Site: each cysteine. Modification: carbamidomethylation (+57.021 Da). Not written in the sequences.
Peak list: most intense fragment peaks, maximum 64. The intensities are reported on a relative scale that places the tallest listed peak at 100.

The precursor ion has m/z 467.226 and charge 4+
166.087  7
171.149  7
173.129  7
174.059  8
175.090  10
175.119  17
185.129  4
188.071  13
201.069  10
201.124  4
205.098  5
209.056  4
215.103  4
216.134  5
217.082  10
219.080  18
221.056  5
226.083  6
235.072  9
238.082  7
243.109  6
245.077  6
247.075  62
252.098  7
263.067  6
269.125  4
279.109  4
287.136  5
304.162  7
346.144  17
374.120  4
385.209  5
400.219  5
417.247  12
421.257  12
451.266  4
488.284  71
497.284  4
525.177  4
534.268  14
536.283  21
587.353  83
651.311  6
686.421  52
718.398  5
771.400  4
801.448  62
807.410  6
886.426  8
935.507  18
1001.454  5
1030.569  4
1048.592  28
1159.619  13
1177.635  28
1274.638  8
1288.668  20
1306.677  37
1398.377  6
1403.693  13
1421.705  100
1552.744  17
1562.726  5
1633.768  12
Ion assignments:
  166.087 y1
  226.083 b2-NH3
  243.109 b2
  374.120 DEE internal
  421.257 y3
  536.283 y4
  651.311 y5
  807.410 y6
  935.507 y7
  1048.592 y8
  1159.619 y9-H2O
  1177.635 y9
  1288.668 y10-H2O
  1306.677 y10
  1403.693 y11-H2O
  1421.705 y11
  1552.744 y12
Likeliest peptide: NQAMDEEIKRDDRVF
Posterior probability: 99%
Competing matches: none in contention
Mods: none | Monoisotopic mass: 1864.8738 Da | Share of listed intensity explained: 35% | Backbone bonds with an ion: 12 of 14 | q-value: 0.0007 | Protein's organism: Caenorhabditis elegans | Precursor neutral mass: 1864.875 Da | Residues whose order the peaks leave open: N1-Q2, R13-V14

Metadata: Sample source (organism): Caenorhabditis elegans. Sample details: strain: syp-4::ha(ie29); gfp::cosa-1(meIs8); genotype: HA-tagged SYP-4, GFP-tagged COSA-1; material: meiotic nuclei from germline; time: young adult (48 hours after L1); medium: peptone-enriched nematode growth medium with E. coli OP50; treatment: bait: anti-HA antibody (SYP-4::HA); extract: anti-HA immunoprecipitation, in-gel digestion. Cleavage enzyme: chymotrypsin.